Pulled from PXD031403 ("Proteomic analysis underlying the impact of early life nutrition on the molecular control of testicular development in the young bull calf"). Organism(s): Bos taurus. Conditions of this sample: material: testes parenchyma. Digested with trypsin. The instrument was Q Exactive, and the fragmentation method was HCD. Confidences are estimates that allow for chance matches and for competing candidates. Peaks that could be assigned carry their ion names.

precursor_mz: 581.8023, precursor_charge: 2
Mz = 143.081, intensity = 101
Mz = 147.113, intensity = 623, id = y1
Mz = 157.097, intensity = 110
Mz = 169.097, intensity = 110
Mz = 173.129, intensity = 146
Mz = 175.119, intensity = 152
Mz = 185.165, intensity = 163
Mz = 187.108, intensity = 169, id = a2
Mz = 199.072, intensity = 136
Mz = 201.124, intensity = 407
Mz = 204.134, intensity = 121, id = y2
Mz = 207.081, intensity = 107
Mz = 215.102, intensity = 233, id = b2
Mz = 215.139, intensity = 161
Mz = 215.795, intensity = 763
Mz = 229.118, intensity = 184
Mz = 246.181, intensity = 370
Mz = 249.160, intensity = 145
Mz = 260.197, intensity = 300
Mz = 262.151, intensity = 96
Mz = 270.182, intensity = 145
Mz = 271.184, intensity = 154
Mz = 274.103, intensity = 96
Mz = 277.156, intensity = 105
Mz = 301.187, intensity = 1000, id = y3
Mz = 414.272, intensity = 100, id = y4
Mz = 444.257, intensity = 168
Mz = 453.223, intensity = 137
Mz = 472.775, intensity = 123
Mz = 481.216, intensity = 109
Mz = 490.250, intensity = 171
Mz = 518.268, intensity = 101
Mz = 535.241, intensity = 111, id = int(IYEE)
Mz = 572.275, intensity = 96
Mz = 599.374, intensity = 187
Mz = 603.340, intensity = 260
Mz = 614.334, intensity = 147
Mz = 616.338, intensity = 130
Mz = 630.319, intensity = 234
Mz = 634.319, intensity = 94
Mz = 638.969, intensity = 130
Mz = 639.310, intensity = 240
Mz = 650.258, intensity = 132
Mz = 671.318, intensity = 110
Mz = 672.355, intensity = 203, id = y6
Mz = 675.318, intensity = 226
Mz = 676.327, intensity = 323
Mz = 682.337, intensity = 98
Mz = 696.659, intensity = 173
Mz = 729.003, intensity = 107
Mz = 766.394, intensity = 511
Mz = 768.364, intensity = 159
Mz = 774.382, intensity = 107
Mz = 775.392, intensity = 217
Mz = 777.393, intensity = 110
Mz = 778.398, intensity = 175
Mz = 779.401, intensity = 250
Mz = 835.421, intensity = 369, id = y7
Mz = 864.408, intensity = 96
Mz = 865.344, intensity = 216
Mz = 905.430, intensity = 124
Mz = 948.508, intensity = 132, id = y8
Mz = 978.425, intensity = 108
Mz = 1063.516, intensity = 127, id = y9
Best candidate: VDIYEEIPGK
Probability: 99%
PTMs: none
Formula: C53H83N11O18
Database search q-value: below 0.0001
From protein: FYN-binding protein 2 (FYB2, F1MCE3)
Residues: 481-490
Protein's organism: Bos taurus